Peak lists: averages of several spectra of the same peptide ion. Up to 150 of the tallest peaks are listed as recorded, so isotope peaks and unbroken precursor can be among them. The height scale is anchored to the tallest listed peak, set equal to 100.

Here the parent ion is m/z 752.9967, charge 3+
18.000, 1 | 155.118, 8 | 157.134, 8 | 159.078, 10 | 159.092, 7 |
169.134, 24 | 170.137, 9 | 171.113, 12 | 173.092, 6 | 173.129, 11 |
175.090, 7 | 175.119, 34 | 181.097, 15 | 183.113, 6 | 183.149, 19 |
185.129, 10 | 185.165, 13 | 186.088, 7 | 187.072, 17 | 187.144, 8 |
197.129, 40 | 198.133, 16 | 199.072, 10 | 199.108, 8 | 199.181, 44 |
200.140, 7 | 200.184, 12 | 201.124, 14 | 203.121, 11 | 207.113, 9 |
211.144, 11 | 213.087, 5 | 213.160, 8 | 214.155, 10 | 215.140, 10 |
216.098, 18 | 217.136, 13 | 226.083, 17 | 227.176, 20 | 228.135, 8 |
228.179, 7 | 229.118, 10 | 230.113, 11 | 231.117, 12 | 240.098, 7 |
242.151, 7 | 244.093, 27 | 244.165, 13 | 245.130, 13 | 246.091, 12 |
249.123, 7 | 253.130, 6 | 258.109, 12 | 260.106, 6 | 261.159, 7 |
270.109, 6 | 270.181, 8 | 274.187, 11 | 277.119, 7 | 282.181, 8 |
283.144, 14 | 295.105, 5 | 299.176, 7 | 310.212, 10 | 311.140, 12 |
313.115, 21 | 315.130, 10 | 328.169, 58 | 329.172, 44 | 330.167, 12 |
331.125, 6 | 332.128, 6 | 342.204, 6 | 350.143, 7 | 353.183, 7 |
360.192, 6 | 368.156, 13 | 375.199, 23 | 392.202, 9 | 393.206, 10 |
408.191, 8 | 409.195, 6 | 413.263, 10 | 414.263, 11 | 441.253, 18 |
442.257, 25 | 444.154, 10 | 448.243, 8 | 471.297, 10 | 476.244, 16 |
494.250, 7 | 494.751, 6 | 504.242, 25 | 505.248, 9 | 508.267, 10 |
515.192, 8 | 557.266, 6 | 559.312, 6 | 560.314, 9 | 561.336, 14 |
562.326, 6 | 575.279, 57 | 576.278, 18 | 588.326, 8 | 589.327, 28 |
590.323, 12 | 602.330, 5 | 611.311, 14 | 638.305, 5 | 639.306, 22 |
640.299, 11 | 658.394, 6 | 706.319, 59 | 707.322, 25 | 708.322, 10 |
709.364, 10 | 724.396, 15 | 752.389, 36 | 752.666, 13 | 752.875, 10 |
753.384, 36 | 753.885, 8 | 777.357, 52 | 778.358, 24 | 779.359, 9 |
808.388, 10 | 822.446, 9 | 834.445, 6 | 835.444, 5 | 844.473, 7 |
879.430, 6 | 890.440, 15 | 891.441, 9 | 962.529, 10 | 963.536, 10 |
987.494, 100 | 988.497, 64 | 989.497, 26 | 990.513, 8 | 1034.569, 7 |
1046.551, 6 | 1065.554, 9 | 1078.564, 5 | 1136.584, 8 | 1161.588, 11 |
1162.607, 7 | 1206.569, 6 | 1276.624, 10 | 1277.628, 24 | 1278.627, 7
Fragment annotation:
ion	m/z
y1	175.119
y3	375.199
y4	504.242
y5	575.279
y6	706.319
y7	777.357
y8	890.440
y9	987.494
y9(2+)	494.250
b2	244.093
b3	331.125
y5-H2O	557.266
b2-H2O	226.083
b3-H2O	313.115
b4-H2O	444.154
b5-H2O	515.192
a2	216.098
internal PLA	282.181
internal MAE	332.128
y9(2+) iso1	494.751
y4 iso1	505.248
y5 iso1	576.278
y6 iso1	707.322
y6 iso2	708.322
y7 iso1	778.358
y7 iso2	779.359
y8 iso1	891.441
y9 iso1	988.497
y9 iso2	989.497
y9 iso3	990.513
Peptide: ENSMACVSFPTCPLAMAEAER 0.90
Elemental formula: C93H149N25O32S4; Theoretical neutral mass: 2255.9683 Da; Matched intensity: 33%; Backbone bonds with an ion: 10 of 20; Residues the ladder does not order: E1-N2, M4-C12, A19-E20

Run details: The sample derives from Escherichia coli. Acquired with HCD fragmentation.